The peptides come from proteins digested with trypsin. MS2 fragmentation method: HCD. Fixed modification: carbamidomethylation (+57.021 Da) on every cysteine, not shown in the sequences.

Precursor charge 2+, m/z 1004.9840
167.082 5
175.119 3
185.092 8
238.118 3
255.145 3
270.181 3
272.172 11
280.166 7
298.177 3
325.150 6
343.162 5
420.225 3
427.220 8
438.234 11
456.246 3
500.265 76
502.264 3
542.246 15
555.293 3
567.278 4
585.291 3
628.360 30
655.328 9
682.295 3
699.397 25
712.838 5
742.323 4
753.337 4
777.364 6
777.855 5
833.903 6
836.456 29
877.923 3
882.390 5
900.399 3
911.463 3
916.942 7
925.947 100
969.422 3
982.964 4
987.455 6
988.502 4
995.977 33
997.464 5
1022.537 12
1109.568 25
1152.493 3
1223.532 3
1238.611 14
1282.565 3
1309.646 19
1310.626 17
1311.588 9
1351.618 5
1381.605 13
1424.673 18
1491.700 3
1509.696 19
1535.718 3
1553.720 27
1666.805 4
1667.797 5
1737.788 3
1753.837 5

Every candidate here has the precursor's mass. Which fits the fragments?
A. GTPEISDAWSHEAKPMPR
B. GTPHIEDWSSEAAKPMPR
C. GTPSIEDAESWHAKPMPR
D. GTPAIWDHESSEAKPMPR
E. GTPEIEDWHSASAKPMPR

It's C: GTPSIEDAESWHAKPMPR. Matched b and y ions stand at 16 for A, 10 for B, 27 for C, 10 for D and 13 for E.

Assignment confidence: 99%
Annotation: 167.082 -> int(PS-H2O); 175.119 -> y1; 185.092 -> int(PS); 238.118 -> b3-H2O; 255.145 -> y2-NH3; 272.172 -> y2; 280.166 -> int(PSI-H2O); 298.177 -> int(PSI); 325.150 -> b4-H2O; 343.162 -> b4; 427.220 -> int(PSIE); 438.234 -> b5-H2O; 456.246 -> b5; 500.265 -> y4; 542.246 -> int(PSIED); 555.293 -> y9²⁺; 567.278 -> b6-H2O; 585.291 -> b6; 628.360 -> y5; 655.328 -> y11²⁺; 699.397 -> y6; 712.838 -> y12²⁺; 753.337 -> b8-H2O; 777.364 -> y13²⁺; 833.903 -> y14²⁺; 836.456 -> y7; 882.390 -> b9-H2O; 900.399 -> b9; 916.942 -> y16-H2O²⁺; 925.947 -> y16²⁺; 969.422 -> b10-H2O; 995.977 -> parent-H2O²⁺; 1022.537 -> y8; 1109.568 -> y9; 1238.611 -> y10; 1309.646 -> y11; 1381.605 -> b13; 1424.673 -> y12; 1491.700 -> b14-H2O; 1509.696 -> b14; 1535.718 -> y13-H2O; 1553.720 -> y13; 1666.805 -> y14; 1667.797 -> y14+i; 1737.788 -> b16; 1753.837 -> y15